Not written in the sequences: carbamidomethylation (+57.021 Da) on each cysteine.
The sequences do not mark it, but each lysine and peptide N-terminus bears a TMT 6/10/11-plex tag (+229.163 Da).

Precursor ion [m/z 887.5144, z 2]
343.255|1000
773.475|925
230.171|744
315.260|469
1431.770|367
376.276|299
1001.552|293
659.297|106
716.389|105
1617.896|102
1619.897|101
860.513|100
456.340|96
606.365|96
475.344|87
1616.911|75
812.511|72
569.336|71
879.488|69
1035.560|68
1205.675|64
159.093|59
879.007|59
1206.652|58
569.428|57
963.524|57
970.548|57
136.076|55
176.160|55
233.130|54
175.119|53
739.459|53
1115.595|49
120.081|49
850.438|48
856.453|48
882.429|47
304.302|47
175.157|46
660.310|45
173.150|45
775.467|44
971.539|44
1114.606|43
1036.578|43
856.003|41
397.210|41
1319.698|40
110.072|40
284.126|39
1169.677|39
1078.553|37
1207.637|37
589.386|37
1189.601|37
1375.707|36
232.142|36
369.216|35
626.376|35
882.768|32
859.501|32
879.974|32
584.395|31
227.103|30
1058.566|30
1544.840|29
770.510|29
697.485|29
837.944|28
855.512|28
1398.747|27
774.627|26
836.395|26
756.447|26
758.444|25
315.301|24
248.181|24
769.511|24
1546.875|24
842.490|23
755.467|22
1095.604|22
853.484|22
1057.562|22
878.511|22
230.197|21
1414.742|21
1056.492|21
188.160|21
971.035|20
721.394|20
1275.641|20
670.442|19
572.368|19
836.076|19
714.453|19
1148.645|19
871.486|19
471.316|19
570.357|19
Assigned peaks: {"y1": 376.276, "y2": 475.344, "y3": 589.386, "y5": 773.475, "y7": 1035.560, "y8": 1148.645, "y9": 1205.675, "y11": 1431.770, "y11²⁺": 716.389, "b1": 343.255, "b4": 626.376, "b5": 739.459, "b7": 1001.552, "b11": 1398.747, "y5-H2O": 755.467, "y5-NH3": 756.447, "y11-NH3": 1414.742, "a1": 315.260, "precursor-H2O²⁺": 878.511, "precursor-NH3²⁺": 879.007, "internal PE": 227.103, "internal PEG": 284.126, "internal PEGL": 397.210, "imm F": 120.081, "whole tag": 230.171}
Potential peptides:
1) IPEGLFDPSNVK | 0.99
Modifications: only the fixed ones
Molecular formula: C76[13C]8H134N16[15N]2O23
Calculated monoisotopic mass: 1773.0078 Da
Cleavages seen: 8 of 11
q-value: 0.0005
Order not fixed by the main ion series: P2-E3, F6-D7, P8-S9

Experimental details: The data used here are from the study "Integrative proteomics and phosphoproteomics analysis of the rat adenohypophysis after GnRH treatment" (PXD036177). The material is from Rattus norvegicus. Experimental condition: material: adenohypophysis; multiplexed conditions: negative control and GnRH (gonadorelin) treated. Proteins were subjected to digestion with trypsin. Run on Q Exactive HF, fragmented with HCD.